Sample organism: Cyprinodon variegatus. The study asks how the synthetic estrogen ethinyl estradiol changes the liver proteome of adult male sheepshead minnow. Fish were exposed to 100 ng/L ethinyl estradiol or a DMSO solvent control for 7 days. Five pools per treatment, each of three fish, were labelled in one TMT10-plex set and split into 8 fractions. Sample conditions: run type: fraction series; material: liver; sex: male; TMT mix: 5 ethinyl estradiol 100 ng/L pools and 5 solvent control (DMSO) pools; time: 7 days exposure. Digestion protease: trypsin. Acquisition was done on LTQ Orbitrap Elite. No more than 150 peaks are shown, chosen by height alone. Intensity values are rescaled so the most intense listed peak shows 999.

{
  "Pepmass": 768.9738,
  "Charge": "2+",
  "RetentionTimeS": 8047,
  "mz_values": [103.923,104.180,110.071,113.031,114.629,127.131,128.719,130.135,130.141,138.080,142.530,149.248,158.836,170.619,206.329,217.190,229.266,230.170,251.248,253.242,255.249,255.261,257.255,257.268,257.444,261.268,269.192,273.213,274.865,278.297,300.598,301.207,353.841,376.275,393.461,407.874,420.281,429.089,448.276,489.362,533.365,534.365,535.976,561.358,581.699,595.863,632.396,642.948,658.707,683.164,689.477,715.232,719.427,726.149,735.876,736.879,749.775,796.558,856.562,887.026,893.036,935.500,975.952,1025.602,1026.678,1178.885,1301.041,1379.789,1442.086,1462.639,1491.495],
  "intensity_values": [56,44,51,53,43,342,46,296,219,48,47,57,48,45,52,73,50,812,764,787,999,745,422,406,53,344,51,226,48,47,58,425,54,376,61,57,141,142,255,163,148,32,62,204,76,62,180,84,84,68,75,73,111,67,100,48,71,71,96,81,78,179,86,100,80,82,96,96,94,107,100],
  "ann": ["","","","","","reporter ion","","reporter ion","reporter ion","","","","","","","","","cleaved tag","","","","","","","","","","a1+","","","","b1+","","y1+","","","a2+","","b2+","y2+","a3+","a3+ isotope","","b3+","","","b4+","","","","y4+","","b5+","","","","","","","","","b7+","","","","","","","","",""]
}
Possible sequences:
1. [TMT6plex]-AFLASESLIK[TMT6plex] (99%)
Mods: a TMT 6/10/11-plex tag on the N-terminus and a TMT 6/10/11-plex tag on K10
Chemical formula: C66[13C]8H123N13[15N]2O19
Calculated monoisotopic mass: 1535.9329 Da
Matched intensity: 35%
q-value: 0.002
Protein match: Ribosomal protein (A0A3Q2CH23)
Location: 108-117
Specificity: one end was not made by the enzyme